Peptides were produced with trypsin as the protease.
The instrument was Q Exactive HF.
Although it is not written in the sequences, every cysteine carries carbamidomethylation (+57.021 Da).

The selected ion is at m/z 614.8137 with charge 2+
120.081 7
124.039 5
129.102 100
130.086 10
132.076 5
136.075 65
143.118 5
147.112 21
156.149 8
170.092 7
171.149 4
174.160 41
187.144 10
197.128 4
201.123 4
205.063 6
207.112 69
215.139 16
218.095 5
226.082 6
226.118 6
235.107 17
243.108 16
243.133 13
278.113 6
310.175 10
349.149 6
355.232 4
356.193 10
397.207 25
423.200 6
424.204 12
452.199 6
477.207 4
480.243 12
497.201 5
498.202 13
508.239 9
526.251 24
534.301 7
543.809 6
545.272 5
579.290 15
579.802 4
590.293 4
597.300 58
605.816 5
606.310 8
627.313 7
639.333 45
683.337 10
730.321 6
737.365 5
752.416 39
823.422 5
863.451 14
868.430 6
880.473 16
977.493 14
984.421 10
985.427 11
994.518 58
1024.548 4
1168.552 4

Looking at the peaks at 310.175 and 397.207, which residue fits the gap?
The separation is 87.032, consistent with serine (S) at residue mass 87.032.

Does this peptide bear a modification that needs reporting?
No, none to report.

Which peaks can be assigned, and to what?
  147.112 y1 +K
  310.175 y2 +Y
  397.207 y3 +S
  526.251 y4 +E
  639.333 y5 +L
  752.416 y6 +L
  880.473 y7 +Q
  994.518 y8 +N
  579.290 y9++ +Y
  235.107 b2 +AY
  349.149 b3 +N
  477.207 b4 +Q
  590.293 b5 +L
  129.102 y1-H2O
  130.086 y1-NH3
  508.239 y4-H2O
  863.451 y7-NH3
  977.493 y8-NH3
  207.112 a2
  215.139 internal LE-CO
  243.108 internal NQ
  243.133 internal LE
  278.113 internal YN
  355.232 internal QLL
  356.193 internal NQL
  136.075 imm(Y)

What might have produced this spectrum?
AYNQLLESYK - 0.99

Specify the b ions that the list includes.
b2, b3, b4 and b5.

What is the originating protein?
Proteasome regulatory particle lid subunit (RPN7, A0A1D8PTV0), residues 307 to 316.

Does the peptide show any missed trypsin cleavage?
No missed sites.

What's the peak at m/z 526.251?
The ion observed at m/z 526.251 is y4. It represents the last 4 residues (ESYK), charge 1+.